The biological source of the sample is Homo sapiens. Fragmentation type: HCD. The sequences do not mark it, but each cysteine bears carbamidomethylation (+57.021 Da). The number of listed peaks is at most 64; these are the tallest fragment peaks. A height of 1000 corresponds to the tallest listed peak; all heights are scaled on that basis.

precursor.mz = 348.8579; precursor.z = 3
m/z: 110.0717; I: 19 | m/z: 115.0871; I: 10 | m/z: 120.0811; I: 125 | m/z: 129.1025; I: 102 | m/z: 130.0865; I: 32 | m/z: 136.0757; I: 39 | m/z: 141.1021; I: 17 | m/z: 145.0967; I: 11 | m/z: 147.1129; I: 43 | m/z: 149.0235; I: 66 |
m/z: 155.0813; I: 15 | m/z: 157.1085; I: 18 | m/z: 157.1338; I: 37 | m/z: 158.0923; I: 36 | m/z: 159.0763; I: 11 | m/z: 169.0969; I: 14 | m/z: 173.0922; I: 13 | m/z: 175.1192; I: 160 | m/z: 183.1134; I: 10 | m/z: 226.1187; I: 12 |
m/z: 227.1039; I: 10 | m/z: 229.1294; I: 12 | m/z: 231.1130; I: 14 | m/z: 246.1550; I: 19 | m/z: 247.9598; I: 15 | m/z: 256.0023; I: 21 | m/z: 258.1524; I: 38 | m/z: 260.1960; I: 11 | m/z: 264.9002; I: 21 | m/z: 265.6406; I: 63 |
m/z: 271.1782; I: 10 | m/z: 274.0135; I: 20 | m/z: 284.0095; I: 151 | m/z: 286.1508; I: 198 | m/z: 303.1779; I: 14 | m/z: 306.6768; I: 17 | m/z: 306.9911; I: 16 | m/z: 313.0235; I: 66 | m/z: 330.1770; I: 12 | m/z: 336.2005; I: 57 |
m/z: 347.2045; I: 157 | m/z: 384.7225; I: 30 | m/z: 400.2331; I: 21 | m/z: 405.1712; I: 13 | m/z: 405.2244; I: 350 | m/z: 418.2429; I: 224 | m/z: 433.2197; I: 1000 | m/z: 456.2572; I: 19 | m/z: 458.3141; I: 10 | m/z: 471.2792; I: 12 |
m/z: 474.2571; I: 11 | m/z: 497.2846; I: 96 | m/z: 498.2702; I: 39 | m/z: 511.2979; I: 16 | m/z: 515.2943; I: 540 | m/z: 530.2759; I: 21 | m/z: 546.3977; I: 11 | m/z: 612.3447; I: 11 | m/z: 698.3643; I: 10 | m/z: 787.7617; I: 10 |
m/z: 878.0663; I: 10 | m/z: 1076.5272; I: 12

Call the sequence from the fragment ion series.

The precursor has m/z 348.8579 and charge 3+, which gives a neutral mass of 1043.552 Da.

Reading the y ions from the C-terminus, with water plus a proton (19.018) as the start:
y1 175.1192: +156.1014 = R
y2 246.1550: +71.0358 = A
y3 347.2045: +101.0495 = T
y4 418.2429: +71.0384 = A
y5 515.2943: +97.0514 = P
y6 612.3447: +97.0504 = P
Step from the final y ion to the whole peptide (MH+): 432.21 = a gap that this step does not resolve

b-ion ladder, read starting at the N-terminus, from a single proton (1.007):
b2 286.1508: +285.1435 = tentatively E + R, or V + W, order unknown
b3 433.2197: +147.0689 = F
b4 530.2759: +97.0562 = P
b6 698.3643: +168.0884 = tentatively A + P, order unknown
Last b ion to MH+ minus water: 328.18 = a gap that this step does not resolve

Together the steps give {285.1435}FPPATAR, with each open stretch written as its mass.

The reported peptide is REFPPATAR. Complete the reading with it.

Gap 285.1435 -> RE (285.144)
Peptide mass: 1043.551 Da (calculated).

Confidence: very strong
Assignments: imm(F) = 120.0811, internal-PA-CO = 141.1021, internal-AT-CO = 145.0967, internal-AT-H2O = 155.0813, y1-H2O = 157.1085, y1-NH3 = 158.0923, internal-PA = 169.0969, internal-AT = 173.0922, y1 = 175.1192, y2-NH3 = 229.1294, y2 = 246.1550, y5++ = 258.1524, b4++ = 265.6406, b2 = 286.1508, y6++ = 306.6768, y3-NH3 = 330.1770, y3 = 347.2045, y4-H2O = 400.2331, a3 = 405.2244, y4 = 418.2429, b3 = 433.2197, y5-H2O = 497.2846, y5-NH3 = 498.2702, y5 = 515.2943, b4 = 530.2759, y6 = 612.3447, b6 = 698.3643